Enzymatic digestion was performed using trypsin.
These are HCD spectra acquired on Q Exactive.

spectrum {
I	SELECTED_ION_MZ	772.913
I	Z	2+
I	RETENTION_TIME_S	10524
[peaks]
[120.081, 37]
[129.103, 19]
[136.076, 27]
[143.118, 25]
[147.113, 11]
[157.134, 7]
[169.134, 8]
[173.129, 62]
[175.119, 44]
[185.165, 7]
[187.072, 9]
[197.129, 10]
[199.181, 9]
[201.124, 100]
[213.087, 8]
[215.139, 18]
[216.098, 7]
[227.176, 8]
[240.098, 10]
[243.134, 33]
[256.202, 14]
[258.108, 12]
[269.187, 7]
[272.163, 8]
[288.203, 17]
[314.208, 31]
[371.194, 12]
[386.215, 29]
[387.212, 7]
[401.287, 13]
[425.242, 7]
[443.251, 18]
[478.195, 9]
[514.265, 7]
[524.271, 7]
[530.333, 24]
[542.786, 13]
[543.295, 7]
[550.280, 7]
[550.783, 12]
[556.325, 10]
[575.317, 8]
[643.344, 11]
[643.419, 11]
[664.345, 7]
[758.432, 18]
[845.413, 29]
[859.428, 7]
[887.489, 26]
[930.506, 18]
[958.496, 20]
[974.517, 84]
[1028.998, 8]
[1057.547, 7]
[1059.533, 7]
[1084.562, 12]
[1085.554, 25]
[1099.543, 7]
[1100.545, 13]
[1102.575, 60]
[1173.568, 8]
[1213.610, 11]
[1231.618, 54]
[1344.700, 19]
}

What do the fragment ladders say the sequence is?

Converting the precursor at m/z 772.913 (2+) to neutral mass gives 1543.811 Da.

y fragments, read from the C-terminus, starting with one water and one proton (19.018):
y1 175.119: +156.101 = R
y2 288.203: +113.084 = L/I
y3 401.287: +113.084 = L/I
y4 530.333: +129.046 = E
y5 643.419: +113.086 = L/I
y7 887.489: +244.070 = tentatively D + E, or M(+15.99) + P, order unknown
y8 974.517: +87.028 = S
y9 1102.575: +128.058 = Q
y10 1231.618: +129.043 = E
y11 1344.700: +113.082 = L/I
Delta mass, final y ion to intact peptide (MH+): 200.12 = tentatively L/I + S, or T + V, order unknown

Series: b; read from: N-terminus; start: a proton (1.007):
b2 201.124: +200.117 = tentatively L/I + S, or T + V, order unknown
b3 314.208: +113.084 = L/I
b4 443.251: +129.043 = E

Putting the steps together: <gap 200.117>LEQS<gap 244.070>LELLR. This is not a full sequence. L stands for leucine or isoleucine, which have the same mass.

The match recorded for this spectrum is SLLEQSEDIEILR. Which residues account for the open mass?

- SL: calculated 200.116, observed 200.117
- ED: calculated 244.070, observed 244.070
Its calculated mass is 1543.809 Da, and the precursor gives 1543.811.

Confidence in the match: 99%
Annotation:
173.129  a2+
175.119  y1+
199.181  int LL-CO
201.124  b2+
215.139  int LE-CO
216.098  int QS
227.176  int LL
240.098  int EQ-H2O
243.134  int LE
258.108  int EQ
288.203  y2+
314.208  b3+
371.194  int LEQ
401.287  y3+
425.242  b4-H2O+
443.251  b4+
530.333  y4+
542.786  y9-H2O++
643.419  y5+
664.345  y11-NH3++
887.489  y7+
974.517  y8+
1084.562  y9-H2O+
1085.554  y9-NH3+
1102.575  y9+
1213.610  y10-H2O+
1231.618  y10+
1344.700  y11+